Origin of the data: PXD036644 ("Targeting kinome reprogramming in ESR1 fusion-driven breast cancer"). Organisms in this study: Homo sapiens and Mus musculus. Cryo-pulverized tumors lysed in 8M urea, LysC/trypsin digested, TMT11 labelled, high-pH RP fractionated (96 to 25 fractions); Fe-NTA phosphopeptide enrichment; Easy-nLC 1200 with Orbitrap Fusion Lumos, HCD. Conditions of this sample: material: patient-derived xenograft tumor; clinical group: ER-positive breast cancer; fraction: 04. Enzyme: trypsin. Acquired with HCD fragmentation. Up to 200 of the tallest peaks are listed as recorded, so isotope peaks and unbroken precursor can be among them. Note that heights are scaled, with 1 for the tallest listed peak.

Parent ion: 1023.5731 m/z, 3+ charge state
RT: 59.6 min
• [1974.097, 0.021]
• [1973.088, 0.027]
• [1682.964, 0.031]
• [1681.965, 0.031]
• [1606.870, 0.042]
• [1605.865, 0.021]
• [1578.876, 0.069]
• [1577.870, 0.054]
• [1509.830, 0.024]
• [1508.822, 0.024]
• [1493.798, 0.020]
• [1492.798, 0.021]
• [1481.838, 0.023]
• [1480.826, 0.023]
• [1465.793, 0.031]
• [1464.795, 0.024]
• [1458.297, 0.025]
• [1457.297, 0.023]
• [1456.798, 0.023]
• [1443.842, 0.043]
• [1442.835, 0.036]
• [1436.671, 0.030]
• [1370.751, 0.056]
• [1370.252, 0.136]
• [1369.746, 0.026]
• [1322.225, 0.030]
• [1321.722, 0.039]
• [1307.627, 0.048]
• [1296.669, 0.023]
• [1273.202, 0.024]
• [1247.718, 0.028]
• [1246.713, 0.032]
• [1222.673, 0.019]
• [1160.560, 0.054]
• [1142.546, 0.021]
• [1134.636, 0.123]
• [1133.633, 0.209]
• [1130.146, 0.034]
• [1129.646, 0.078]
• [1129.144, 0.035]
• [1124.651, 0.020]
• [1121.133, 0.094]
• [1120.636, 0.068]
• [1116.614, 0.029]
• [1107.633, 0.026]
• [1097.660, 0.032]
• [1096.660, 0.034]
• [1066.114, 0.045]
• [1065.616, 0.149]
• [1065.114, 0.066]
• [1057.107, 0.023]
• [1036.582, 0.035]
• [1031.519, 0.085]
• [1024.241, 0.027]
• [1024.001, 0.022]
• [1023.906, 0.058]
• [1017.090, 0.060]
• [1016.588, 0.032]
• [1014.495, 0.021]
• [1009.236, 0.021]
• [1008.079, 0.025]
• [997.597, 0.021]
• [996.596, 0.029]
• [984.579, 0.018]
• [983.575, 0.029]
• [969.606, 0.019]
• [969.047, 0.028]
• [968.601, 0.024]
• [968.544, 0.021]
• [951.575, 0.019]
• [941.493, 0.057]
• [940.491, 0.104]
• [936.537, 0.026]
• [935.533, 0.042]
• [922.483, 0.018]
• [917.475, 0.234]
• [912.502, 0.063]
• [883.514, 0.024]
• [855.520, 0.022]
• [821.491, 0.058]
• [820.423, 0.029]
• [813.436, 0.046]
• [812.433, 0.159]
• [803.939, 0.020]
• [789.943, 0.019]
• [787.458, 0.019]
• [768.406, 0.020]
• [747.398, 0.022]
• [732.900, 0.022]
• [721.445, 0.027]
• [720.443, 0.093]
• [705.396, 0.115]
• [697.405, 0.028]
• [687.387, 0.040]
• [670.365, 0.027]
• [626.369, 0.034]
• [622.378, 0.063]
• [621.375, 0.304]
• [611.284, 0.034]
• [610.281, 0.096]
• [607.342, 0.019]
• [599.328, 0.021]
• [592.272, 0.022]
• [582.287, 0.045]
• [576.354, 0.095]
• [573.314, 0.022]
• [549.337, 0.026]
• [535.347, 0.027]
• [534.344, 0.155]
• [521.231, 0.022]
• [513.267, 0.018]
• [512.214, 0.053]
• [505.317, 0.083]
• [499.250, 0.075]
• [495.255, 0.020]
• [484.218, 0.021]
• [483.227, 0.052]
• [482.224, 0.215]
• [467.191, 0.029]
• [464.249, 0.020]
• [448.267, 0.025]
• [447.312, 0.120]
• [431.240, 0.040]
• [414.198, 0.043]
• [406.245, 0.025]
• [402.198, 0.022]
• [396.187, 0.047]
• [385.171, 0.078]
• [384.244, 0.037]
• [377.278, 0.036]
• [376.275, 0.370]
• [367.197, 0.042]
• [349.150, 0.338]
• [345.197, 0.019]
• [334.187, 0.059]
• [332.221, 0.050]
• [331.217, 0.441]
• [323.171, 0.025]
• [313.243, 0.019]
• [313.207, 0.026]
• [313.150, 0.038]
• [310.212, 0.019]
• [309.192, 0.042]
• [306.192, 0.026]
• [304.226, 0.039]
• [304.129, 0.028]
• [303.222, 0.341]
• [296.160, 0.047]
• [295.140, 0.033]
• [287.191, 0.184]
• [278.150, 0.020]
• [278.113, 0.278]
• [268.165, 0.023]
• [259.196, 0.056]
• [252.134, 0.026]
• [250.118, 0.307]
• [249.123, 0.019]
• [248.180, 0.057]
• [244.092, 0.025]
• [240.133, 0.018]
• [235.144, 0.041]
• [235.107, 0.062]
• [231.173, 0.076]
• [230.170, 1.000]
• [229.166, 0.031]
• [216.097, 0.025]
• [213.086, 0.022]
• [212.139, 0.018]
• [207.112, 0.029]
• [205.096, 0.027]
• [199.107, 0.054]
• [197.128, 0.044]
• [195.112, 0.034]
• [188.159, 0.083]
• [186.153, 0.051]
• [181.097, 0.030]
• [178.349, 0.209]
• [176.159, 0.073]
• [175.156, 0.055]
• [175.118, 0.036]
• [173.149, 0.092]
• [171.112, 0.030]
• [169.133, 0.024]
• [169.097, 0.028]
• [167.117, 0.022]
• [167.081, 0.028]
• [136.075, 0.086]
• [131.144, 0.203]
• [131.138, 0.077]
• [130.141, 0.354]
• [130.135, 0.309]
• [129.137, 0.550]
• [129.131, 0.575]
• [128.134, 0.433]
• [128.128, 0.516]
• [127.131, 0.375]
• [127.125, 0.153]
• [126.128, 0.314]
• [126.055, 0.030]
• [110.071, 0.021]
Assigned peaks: 376.275 y_1 +K[TMT6plex], 447.312 y_2 +A, 534.344 y_3 +S, 621.375 y_4 +S, 720.443 y_5 +V, 821.491 y_6 +T, 935.533 y_7 +N, 1036.582 y_8 +T, 1133.633 y_9 +P, 1246.713 y_10 +L, 1442.835 y_12 +PV, 1681.965 y_15 +PAA, 1016.588 y_18++ +PPR, 1065.114 y_19++ +P, 1129.144 y_20++ +Q, 1369.746 y_25++, 331.217 b_1 +[TMT6plex]-T, 626.369 b_4 +PPT, 697.405 b_5 +A, 812.433 b_6 +D, 940.491 b_7 +Q, 968.544 b_17++, 1116.614 y_9-NH3, 1120.636 y_20-NH3++, 922.483 b_7-H2O, 303.222 a_1, 912.502 a_7, 240.133 internal PAA, 268.165 internal APV, 278.150 internal PPT-H2O, 295.140 internal PTN-H2O, 296.160 internal PPT, 310.212 internal PVL, 313.150 internal PTN, 323.171 internal QPP, 367.197 internal PPTA, 385.171 internal PTAD, 402.198 internal NTVS, 414.198 internal PTNT, 448.267 internal PPPR, 482.224 internal PPTAD, 513.267 internal PTNTV, 549.337 internal PAAPVL, 610.281 internal PPTADQ, 230.170 whole tag, 126.128 reporter, 127.125 reporter, 127.131 reporter, 128.128 reporter, 128.134 reporter, 129.131 reporter, 129.137 reporter, 130.135 reporter, 130.141 reporter, 131.138 reporter, 131.144 reporter, 231.173 whole tag isotope, 304.226 a_1 isotope, 332.221 b_1 isotope, 377.278 y_1 isotope, 483.227 internal PPTAD isotope, 535.347 y_3 isotope, 611.284 internal PPTADQ isotope, 622.378 y_4 isotope, 721.445 y_5 isotope, 813.436 b_6 isotope, 936.537 y_7 isotope, 941.493 b_7 isotope, 969.047 b_17++ isotope, 1017.090 y_18++ isotope, 1065.616 y_19++ isotope, 1066.114 y_19++ 2nd isotope, 1121.133 y_20-NH3++ isotope, 1129.646 y_20++ isotope, 1130.146 y_20++ 2nd isotope, 1134.636 y_9 isotope, 1247.718 y_10 isotope, 1443.842 y_12 isotope, 1682.964 y_15 isotope
Potential peptides:
1) [TMT6plex]-TPPTADQPPPRPAAPVLPTNTVSSAK[TMT6plex] (99%)
Mods: a TMT 6/10/11-plex tag on the N-terminus and a TMT 6/10/11-plex tag on K26 | Molecular formula: C131[13C]8H228N34[15N]2O41 | Theoretical neutral mass: 3067.7072 Da | Error: -3.2 ppm | Cleavages seen: 18 of 25 | Protein match: Myocardin-related transcription factor B (MRTFB, Q9ULH7) | Location: 234-259 | Protein's organism: Homo sapiens | Observed mass: 3067.697 Da | Order not shown by the fragments: P2-T4, P9-R11, P12-A14, P15-V16